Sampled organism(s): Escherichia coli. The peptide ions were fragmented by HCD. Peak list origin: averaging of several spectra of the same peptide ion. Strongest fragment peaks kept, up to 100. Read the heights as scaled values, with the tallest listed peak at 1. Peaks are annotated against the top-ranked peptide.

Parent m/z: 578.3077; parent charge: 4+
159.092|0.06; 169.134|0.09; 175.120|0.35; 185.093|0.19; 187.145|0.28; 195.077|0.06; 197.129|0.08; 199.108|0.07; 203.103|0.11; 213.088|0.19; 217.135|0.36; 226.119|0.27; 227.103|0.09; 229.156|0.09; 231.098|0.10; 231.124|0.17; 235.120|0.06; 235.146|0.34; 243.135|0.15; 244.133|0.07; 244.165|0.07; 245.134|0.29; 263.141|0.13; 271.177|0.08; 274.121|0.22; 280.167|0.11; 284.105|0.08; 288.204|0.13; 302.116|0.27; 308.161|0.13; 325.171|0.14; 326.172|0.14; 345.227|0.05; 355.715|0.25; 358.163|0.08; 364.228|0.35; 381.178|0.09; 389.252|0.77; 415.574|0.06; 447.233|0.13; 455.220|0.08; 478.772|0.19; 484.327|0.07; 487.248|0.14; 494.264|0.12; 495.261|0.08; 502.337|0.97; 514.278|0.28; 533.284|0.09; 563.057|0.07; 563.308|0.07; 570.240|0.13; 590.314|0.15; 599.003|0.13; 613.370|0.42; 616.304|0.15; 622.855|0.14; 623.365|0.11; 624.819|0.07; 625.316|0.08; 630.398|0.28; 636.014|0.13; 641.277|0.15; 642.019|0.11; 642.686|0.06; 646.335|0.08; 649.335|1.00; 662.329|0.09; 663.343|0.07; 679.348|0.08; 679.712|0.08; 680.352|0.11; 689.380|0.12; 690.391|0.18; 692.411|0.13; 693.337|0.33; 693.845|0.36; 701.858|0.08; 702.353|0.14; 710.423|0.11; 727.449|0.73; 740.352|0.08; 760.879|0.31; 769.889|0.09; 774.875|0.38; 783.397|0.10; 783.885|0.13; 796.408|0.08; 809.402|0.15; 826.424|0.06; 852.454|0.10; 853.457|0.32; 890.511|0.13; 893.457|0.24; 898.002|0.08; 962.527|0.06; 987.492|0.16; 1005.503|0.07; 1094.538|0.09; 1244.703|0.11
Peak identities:
175.120: y1 +R
288.204: y2 +I
389.252: y3 +T
502.337: y4 +L
630.398: y5 +Q
727.449: y6 +P
364.228: y6++
890.511: y7 +Y
1244.703: y10 +PEK
622.855: y10++
415.574: y10+++
898.002: y15++
599.003: y15+++
962.527: y16++ +E
642.019: y16+++
679.712: y17+++ +L
271.177: y2-NH3
484.327: y4-H2O
613.370: y5-NH3
710.423: y6-NH3
355.715: y6-NH3++
701.858: b12-H2O++
702.353: b12-NH3++
783.885: b13-NH3++
358.163: int(LED)
623.365: y10++ 13C
Candidates:
- ET[Carbamyl]LEDAVKHPEKYPQLTIR [0.99]
Mods: carbamylation on T2
Intensity explained: 34%
Backbone bonds with an ion: 11 of 18
Order taken from the database: E1-T2, D5-H9, P10-K12